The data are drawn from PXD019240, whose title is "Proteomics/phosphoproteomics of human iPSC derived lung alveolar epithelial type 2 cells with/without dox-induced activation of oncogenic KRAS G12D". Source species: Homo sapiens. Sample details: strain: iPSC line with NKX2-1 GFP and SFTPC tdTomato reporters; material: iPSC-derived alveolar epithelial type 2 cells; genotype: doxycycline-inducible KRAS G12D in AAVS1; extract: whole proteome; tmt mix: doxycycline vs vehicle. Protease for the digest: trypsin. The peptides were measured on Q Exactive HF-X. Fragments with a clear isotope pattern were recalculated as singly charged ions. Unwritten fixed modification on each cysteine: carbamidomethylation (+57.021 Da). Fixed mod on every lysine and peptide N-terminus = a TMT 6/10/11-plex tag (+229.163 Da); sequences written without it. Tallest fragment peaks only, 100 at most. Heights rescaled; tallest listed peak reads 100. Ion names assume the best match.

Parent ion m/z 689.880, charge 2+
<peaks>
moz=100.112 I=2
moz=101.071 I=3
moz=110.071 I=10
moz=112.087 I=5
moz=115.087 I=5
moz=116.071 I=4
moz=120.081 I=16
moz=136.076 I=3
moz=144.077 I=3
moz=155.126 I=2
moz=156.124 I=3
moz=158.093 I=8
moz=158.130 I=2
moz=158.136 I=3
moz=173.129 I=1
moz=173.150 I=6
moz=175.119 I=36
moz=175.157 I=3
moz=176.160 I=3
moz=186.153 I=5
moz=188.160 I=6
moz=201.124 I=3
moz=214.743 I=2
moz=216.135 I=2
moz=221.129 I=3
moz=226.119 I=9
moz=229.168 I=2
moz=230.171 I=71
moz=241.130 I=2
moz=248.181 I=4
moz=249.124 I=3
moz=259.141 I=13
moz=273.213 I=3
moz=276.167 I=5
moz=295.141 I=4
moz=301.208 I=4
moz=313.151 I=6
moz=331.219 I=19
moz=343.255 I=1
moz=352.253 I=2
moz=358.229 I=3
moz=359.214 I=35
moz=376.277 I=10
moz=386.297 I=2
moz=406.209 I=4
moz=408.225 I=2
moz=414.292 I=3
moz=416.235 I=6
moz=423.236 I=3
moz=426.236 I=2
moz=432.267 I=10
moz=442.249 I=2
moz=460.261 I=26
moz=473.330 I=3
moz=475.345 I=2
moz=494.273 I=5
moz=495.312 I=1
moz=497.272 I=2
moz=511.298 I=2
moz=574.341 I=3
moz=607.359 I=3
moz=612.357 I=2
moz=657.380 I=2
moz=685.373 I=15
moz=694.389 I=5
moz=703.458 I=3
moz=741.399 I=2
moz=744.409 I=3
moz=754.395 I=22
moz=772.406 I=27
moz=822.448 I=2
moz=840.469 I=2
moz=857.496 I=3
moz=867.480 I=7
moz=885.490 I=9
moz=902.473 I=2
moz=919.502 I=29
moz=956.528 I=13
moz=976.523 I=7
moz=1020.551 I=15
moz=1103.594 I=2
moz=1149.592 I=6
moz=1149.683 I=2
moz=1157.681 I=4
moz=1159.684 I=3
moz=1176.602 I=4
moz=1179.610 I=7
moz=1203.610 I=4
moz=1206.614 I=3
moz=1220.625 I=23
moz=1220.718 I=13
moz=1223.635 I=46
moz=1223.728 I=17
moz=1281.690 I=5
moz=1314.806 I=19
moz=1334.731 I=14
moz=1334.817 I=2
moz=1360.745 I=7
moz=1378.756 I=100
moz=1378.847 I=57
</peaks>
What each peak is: 101.071 Imm-Q, 112.087 Imm-R-NH3, 120.081 Imm-F, 158.093 y(1)-NH3+, 175.119 y(1)+, 230.171 tag ion, 259.141 y(2)-NH3+, 276.167 y(2)+, 295.141 int(PQS-H2O), 313.151 int(PQS), 331.219 a(1)+, 359.214 b(1)+, 406.209 y(3)-NH3+, 423.236 y(3)+, 426.236 int(PQSL), 432.267 a(2)+, 442.249 b(2)-H2O+, 460.261 b(2)+, 494.273 y(4)+, 497.272 int(PQSLA), 607.359 y(5)+, 657.380 a(4)+, 685.373 b(4)+, 694.389 y(6)+, 744.409 a(5)+, 754.395 b(5)-H2O+, 772.406 b(5)+, 822.448 y(7)+, 857.496 a(6)+, 867.480 b(6)-H2O+, 885.490 b(6)+, 902.473 y(8)-NH3+, 919.502 y(8)+, 956.528 b(7)+, 1020.551 y(9)+, 1103.594 b(8)+, 1378.756 prec+
Likeliest peptide: ETPQSLAFTR, probability 0.99
Chemical formula: C58[13C]4H100N15[15N]O19
Theoretical neutral mass: 1377.7455 Da
Explained intensity: 58%
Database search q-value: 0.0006
Neutral mass: 1377.745 Da